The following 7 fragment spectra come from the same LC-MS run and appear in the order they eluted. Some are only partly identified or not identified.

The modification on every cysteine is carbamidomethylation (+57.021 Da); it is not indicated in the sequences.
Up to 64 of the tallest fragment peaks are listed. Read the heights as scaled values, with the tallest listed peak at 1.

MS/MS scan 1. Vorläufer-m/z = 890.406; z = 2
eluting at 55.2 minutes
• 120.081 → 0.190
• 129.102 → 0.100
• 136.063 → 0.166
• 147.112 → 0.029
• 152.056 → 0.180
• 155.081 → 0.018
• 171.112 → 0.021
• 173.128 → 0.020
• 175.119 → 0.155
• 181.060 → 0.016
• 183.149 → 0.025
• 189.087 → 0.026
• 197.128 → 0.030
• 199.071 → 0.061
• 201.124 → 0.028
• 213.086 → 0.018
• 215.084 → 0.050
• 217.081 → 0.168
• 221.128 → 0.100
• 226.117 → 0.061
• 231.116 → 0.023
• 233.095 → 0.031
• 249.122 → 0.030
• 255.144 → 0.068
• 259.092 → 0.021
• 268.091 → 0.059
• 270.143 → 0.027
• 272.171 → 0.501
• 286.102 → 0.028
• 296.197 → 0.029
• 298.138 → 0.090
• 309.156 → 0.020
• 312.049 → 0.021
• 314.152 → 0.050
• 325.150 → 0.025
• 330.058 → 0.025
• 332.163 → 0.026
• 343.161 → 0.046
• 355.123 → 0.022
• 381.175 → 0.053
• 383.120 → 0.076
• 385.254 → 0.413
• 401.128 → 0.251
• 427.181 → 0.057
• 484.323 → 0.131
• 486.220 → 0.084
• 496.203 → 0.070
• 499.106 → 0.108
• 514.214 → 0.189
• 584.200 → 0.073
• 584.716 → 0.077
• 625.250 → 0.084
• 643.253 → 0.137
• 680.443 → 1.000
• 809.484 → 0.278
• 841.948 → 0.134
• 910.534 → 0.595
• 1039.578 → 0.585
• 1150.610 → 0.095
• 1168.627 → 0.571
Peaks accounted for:
- y(1), 175.119
- a(2), 189.087
- int(PV), 197.128
- b(2)-H2O, 199.071
- b(2), 217.081
- y(2)-NH3, 255.144
- int(EE), 259.092
- y(2), 272.171
- b(3)-H3PO4, 286.102
- int(PVV), 296.197
- y(3), 385.254
- b(4)-H3PO4, 401.128
- y(4), 484.323
- b(4), 499.106
- b(5)-H3PO4, 514.214
- b(6)-H3PO4, 643.253
- y(6), 680.443
- y(7), 809.484
- y(8), 910.534
- y(9), 1039.578
- y(10)-H2O, 1150.610
- y(10), 1168.627
Putative IDs:
  SES(ph)DLEETEPVVIPR, probability 0.95
Formula: C72H119N18O32P; Bond coverage: 11 of 14; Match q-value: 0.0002; Protein match: DNA topoisomerase 2-beta (TOP2B, Q02880); Residues: 1342-1356

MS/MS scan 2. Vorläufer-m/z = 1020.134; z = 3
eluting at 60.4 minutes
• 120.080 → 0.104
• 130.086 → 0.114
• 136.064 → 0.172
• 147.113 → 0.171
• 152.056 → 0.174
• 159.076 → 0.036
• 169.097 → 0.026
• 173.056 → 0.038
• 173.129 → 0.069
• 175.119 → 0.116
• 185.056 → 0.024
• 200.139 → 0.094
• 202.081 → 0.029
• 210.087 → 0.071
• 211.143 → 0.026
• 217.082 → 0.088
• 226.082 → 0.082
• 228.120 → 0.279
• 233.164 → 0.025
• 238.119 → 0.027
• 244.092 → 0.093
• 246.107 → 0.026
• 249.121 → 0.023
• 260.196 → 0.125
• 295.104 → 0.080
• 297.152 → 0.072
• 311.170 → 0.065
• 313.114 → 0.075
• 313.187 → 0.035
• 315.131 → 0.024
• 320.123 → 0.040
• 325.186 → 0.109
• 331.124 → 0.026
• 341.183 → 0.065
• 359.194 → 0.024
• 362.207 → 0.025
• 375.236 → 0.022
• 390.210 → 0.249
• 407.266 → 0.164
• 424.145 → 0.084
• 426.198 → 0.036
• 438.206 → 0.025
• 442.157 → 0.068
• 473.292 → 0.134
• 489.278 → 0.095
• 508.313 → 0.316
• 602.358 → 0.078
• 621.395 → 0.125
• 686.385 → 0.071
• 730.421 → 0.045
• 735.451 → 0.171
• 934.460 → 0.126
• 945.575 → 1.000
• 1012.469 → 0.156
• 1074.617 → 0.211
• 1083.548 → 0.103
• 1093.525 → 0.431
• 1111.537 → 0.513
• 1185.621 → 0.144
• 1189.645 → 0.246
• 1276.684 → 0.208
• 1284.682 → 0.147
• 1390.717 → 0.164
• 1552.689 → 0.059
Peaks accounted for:
- imm F, 120.080
- y(1)-NH3, 130.086
- y(1), 147.113
- b(2), 159.076
- int(NS), 202.081
- int(PL), 211.143
- int(SE), 217.082
- int(EN-H2O), 226.082
- int(EN), 244.092
- b(3), 246.107
- int(TF), 249.121
- y(2), 260.196
- int(SEN-H2O), 313.114
- int(PLN), 325.186
- int(SEN), 331.124
- b(4)-H2O, 341.183
- b(4), 359.194
- int(LTF), 362.207
- y(3), 407.266
- int(HNSV), 438.206
- y(8)²⁺, 473.292
- y(4), 508.313
- y(5), 621.395
- int(PLNLTF), 686.385
- y(8), 945.575
- b(10), 1012.469
- y(9), 1074.617
- a(11), 1083.548
- b(11)-H2O, 1093.525
- b(11), 1111.537
- y(10), 1189.645
- y(11), 1276.684
- y(12), 1390.717
Putative IDs:
  ASSISLDHNSVSSS(ph)SENSDEPLNLTFIK, probability 0.45
  ASSISLDHNSVSSSS(ph)ENSDEPLNLTFIK, probability 0.25
  ASSISLDHNSVSS(ph)SSENSDEPLNLTFIK, probability 0.25
  ASSISLDHNSVS(ph)SSSENSDEPLNLTFIK, probability 0.05
Protein match: Zinc finger E-box-binding homeobox 2 (ZEB2, O60315); Residues: 839-866

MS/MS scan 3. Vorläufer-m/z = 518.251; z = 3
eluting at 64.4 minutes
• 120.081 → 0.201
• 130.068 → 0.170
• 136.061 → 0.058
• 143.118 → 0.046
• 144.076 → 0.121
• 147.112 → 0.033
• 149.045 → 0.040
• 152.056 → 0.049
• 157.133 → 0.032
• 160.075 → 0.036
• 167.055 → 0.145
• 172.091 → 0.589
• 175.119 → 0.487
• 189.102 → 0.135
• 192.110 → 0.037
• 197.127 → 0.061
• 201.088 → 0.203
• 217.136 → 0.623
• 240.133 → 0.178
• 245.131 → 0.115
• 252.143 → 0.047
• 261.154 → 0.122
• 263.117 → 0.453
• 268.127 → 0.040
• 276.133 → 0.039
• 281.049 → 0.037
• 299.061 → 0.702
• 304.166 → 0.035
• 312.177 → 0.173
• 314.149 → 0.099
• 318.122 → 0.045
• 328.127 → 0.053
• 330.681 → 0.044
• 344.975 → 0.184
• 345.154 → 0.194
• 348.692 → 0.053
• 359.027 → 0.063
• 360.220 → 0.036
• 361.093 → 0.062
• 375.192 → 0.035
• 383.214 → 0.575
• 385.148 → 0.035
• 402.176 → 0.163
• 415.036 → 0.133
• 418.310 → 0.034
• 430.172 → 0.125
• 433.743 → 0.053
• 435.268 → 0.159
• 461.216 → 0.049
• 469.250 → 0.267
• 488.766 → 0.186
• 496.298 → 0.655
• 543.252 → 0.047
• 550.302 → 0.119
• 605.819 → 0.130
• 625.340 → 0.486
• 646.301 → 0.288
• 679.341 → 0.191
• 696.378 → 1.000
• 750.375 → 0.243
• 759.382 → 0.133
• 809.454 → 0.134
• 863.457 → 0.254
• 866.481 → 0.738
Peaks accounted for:
- imm F, 120.081
- y(1), 175.119
- y(3)²⁺, 192.110
- int(AE), 201.088
- a(2), 217.136
- b(2), 245.131
- int(FQ), 276.133
- y(5)-H2O²⁺, 304.166
- y(2), 312.177
- b(3)-H3PO4, 314.149
- y(6)²⁺, 348.692
- y(3), 383.214
- y(8)²⁺, 433.743
- b(4)-H3PO4, 461.216
- y(9)-H2O²⁺, 488.766
- y(4), 496.298
- y(11)-H3PO4²⁺, 605.819
- y(5), 625.340
- b(6)-H3PO4, 646.301
- y(6), 696.378
- b(7)-H3PO4, 759.382
- y(7), 809.454
- y(8), 866.481
Putative IDs:
  MLS(ph)FQGLAELAHR, probability 0.99
Formula: C65H106N19O21PS; Bond coverage: 9 of 12; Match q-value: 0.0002; Protein match: UDP-N-acetylglucosamine--peptide N-acetylglucosaminyltransferase 110 kDa subunit (OGT, O15294); Residues: 18-30

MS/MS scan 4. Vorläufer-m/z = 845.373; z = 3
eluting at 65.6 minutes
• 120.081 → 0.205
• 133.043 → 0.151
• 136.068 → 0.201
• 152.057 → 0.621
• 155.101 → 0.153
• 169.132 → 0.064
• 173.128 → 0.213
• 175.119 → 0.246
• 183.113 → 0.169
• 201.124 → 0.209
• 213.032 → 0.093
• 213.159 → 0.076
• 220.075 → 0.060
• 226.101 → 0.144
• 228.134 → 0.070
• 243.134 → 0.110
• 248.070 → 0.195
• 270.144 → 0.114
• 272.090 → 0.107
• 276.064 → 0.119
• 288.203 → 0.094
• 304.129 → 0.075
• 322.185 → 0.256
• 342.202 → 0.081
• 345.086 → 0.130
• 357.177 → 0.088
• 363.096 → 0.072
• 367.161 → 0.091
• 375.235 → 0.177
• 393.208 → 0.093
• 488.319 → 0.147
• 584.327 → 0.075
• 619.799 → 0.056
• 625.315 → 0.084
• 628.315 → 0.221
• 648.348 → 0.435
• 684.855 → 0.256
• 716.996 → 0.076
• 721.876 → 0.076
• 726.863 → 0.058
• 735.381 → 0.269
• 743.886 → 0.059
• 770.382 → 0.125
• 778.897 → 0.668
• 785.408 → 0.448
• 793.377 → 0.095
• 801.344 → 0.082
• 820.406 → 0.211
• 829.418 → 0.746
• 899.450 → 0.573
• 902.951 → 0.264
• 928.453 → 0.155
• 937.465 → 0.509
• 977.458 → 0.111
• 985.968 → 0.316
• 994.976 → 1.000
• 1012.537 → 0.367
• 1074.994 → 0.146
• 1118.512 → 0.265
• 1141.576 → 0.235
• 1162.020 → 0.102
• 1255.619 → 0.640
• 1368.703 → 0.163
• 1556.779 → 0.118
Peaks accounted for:
- imm F, 120.081
- imm C(cam), 133.043
- a(2), 173.128
- y(1), 175.119
- b(2)-H2O, 183.113
- b(2), 201.124
- int(SC-CO), 220.075
- int(IN), 228.134
- int(EL), 243.134
- int(SC), 248.070
- b(3)-H2O, 270.144
- int(CD), 276.064
- y(2), 288.203
- int(SCD-H2O), 345.086
- int(INE), 357.177
- int(SCD), 363.096
- y(3), 375.235
- y(6)²⁺, 393.208
- y(4), 488.319
- y(10)-NH3²⁺, 619.799
- y(10)²⁺, 628.315
- y(5), 648.348
- y(11)²⁺, 684.855
- y(12)-NH3²⁺, 726.863
- y(12)²⁺, 735.381
- y(13)-NH3²⁺, 770.382
- y(13)²⁺, 778.897
- y(6), 785.408
- y(14)²⁺, 829.418
- y(7), 899.450
- y(15)²⁺, 902.951
- y(16)-H3PO4²⁺, 937.465
- y(17)-H3PO4²⁺, 994.976
- y(8), 1012.537
- y(18)-H3PO4²⁺, 1074.994
- y(19)-H3PO4²⁺, 1118.512
- y(9), 1141.576
- y(20)-H3PO4²⁺, 1162.020
- y(10), 1255.619
- y(11), 1368.703
- y(13), 1556.779
Putative IDs:
  LSSCDS(ph)FTSTINELNHCLSLR, probability 0.99
Formula: C101H165N30O40PS2; Bond coverage: 16 of 20; Protein match: Bifunctional glutamate/proline--tRNA ligase (EPRS1, P07814); Residues: 89-109

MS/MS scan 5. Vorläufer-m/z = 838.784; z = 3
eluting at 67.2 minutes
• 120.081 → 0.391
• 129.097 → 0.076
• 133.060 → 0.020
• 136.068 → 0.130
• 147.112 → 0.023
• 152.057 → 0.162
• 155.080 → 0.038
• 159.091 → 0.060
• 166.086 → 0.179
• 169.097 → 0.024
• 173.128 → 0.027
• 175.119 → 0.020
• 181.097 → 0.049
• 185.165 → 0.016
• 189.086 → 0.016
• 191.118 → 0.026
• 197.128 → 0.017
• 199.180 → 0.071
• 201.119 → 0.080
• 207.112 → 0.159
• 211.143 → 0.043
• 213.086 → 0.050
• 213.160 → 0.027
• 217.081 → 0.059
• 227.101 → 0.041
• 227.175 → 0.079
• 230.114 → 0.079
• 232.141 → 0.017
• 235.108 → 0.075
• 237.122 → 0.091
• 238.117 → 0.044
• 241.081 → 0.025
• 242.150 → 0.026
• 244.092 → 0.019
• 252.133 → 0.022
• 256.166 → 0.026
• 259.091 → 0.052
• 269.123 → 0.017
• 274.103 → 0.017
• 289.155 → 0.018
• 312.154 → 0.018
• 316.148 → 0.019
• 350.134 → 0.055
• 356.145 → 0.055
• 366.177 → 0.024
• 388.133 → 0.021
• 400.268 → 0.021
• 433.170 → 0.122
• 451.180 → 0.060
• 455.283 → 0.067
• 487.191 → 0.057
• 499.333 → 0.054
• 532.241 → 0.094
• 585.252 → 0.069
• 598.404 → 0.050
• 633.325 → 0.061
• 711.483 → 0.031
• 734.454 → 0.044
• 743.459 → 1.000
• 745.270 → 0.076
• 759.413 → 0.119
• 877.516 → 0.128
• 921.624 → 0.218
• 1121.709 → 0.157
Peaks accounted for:
- imm F, 120.081
- y(1), 147.112
- int(PG), 155.080
- int(VI-CO), 185.165
- int(DT-CO), 189.086
- int(LL-CO), 199.180
- a(2), 207.112
- int(PL), 211.143
- int(VI), 213.160
- int(DT), 217.081
- int(EP), 227.101
- int(LL), 227.175
- b(2), 235.108
- int(IGA), 242.150
- int(PPG), 252.133
- int(DTV), 316.148
- b(3), 350.134
- y(3), 400.268
- b(4)-H2O, 433.170
- b(4), 451.180
- y(4), 499.333
- b(5)-H2O, 532.241
- y(5), 598.404
- y(6), 711.483
- y(14)-H2O²⁺, 734.454
- y(14)²⁺, 743.459
- y(18)-H3PO4²⁺, 877.516
- y(8), 921.624
- y(10), 1121.709
Putative IDs:
  SFDTVIGAGT(ph)PPGLAEPLLVVRPK, probability 0.99
Formula: C112H185N28O35P; Bond coverage: 11 of 23; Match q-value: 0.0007; Protein match: Pecanex-like protein 3 (PCNX3, Q9H6A9); Residues: 361-384

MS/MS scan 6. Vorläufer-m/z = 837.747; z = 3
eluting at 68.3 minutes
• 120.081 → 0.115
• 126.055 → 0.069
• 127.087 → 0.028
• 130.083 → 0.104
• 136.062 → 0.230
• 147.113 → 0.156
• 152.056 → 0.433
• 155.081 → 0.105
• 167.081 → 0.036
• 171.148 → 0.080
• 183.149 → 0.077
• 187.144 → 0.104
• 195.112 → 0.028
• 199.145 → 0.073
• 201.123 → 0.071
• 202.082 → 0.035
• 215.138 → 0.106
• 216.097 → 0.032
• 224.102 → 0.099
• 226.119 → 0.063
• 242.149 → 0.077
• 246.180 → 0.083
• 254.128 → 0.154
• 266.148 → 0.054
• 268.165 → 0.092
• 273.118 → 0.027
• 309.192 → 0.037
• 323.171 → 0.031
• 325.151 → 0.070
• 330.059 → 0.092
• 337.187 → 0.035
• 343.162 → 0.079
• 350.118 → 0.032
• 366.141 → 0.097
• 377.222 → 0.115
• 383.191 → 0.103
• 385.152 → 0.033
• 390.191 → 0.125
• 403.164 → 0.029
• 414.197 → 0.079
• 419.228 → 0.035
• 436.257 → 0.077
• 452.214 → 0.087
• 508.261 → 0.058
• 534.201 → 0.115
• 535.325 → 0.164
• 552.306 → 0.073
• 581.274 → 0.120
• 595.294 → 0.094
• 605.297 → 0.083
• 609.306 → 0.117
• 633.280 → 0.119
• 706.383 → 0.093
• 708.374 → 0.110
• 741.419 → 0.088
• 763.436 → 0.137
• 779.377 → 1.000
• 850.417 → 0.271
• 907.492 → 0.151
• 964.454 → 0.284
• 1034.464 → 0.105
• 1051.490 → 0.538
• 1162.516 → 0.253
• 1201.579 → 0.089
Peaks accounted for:
- int(PG-CO), 127.087
- y(1), 147.113
- int(PG), 155.081
- a(2), 171.148
- int(LT-CO), 187.144
- b(2), 199.145
- int(LS), 201.123
- int(SN), 202.082
- int(LT), 215.138
- int(QS), 216.097
- int(LQ), 242.149
- y(2), 246.180
- b(3)-H3PO4, 268.165
- int(SNA), 273.118
- int(APSS), 343.162
- int(SMM), 350.118
- b(3), 366.141
- y(3), 377.222
- int(PGID), 383.191
- y(7)²⁺, 390.191
- int(PSSM), 403.164
- y(4), 508.261
- int(PSSMM), 534.201
- b(6)-H3PO4, 535.325
- y(11)-H2O²⁺, 581.274
- y(5), 595.294
- b(8)-H3PO4, 763.436
- y(7), 779.377
- y(8), 850.417
- b(10)-H3PO4, 907.492
- y(9), 964.454
- y(10)-NH3, 1034.464
- y(10), 1051.490
- y(11)-NH3, 1162.516
- b(12)-H2O, 1201.579
Putative IDs:
  VVS(ph)PGIDLSGLTLQSNAPSSMMVK, probability 0.98
Formula: C104H180N27O38PS2; Bond coverage: 11 of 23; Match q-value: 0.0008; Protein match: Mothers against decapentaplegic homolog 4 (SMAD4, Q13485); Residues: 136-159

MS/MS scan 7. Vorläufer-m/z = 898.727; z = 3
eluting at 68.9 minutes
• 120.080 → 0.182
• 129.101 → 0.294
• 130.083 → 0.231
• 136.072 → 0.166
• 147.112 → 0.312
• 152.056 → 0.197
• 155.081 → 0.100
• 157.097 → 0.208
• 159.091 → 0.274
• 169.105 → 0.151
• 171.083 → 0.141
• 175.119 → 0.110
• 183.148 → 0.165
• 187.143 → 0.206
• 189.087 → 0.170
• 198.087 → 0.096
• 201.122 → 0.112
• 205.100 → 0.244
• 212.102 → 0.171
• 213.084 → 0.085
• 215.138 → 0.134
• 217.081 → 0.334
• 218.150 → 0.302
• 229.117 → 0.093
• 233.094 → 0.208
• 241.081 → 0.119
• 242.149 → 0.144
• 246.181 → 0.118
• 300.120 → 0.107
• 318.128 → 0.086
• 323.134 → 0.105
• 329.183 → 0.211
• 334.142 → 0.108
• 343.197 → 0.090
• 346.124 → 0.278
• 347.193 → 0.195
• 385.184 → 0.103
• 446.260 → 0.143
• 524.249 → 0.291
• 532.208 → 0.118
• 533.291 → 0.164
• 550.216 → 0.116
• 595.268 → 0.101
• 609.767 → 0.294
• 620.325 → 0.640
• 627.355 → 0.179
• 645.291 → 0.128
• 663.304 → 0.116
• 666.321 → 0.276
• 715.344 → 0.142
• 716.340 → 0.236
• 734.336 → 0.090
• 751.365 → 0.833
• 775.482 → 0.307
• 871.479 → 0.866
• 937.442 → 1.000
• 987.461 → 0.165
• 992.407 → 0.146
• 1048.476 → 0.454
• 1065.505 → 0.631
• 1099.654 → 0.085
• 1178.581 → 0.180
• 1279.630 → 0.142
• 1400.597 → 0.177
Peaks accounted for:
- y(1)-H2O, 129.101
- y(1), 147.112
- imm W, 159.091
- int(TI-CO), 187.143
- int(TS), 189.087
- y(2)-NH3, 201.122
- a(2), 205.100
- int(TI), 215.138
- int(SE), 217.081
- y(2), 218.150
- int(VE), 229.117
- b(2), 233.094
- int(IQ), 242.149
- int(WM), 318.128
- y(3)-H2O, 329.183
- b(3), 334.142
- int(TIQ), 343.197
- y(3), 347.193
- y(4), 446.260
- y(9)-H2O²⁺, 524.249
- b(5)-H2O, 532.208
- y(5), 533.291
- b(5), 550.216
- y(6), 620.325
- b(6)-H2O, 645.291
- b(6), 663.304
- b(7), 734.336
- y(7), 751.365
- y(8), 937.442
- y(9)-NH3, 1048.476
- y(9), 1065.505
- y(10), 1178.581
- y(11), 1279.630
Putative IDs:
  TMTSEIAS(ph)QEEGATIQWMSSVEAK, probability 0.98
Formula: C109H177N28O45PS2; Bond coverage: 16 of 23; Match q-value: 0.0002; Protein match: Probable ATP-dependent RNA helicase DDX52 (DDX52, Q9Y2R4); Residues: 92-115

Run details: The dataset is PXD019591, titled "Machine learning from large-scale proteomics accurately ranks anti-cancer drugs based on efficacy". Organism of origin: Homo sapiens. The sample: material: cancer cell line. Protease used: trypsin. Measurements were performed with Q Exactive Plus as the instrument.